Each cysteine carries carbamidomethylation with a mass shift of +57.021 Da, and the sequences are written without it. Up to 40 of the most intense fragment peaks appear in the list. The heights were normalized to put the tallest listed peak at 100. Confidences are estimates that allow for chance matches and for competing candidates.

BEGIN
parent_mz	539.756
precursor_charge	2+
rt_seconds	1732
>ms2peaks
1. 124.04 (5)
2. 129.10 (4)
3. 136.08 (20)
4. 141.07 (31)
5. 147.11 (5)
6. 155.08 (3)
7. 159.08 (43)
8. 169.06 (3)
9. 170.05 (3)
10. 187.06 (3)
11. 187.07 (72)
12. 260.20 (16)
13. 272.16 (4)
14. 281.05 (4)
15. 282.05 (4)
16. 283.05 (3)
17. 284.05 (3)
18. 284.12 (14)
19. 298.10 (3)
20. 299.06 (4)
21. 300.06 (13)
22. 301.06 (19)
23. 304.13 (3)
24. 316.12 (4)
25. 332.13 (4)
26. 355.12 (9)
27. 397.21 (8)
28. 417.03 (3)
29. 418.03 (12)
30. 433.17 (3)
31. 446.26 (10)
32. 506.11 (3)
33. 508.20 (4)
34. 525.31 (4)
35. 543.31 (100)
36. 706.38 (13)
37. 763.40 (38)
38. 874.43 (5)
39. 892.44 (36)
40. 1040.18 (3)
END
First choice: GEEGYPGELK
Assignment confidence: 99%
Mods: none
Theoretical neutral mass: 1077.4979 Da
Explained intensity: 76%
From protein: Galactose mutarotase (GALM, Q96C23)
Species: Homo sapiens
Stretches of unproven order: G1-E2, G7-E8
Annotation: 129.10 y1-H2O; 136.08 imm Y; 147.11 y1; 155.08 int(PG); 159.08 a2; 169.06 b2-H2O; 187.07 b2; 260.20 y2; 272.16 y5²⁺; 284.12 int(PGE); 298.10 b3-H2O; 316.12 b3; 355.12 b4-H2O; 397.21 int(PGEL); 446.26 y4; 525.31 y5-H2O; 543.31 y5; 706.38 y6; 763.40 y7; 874.43 y8-H2O; 892.44 y8

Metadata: The origin of the sample is Homo sapiens. These are HCD spectra.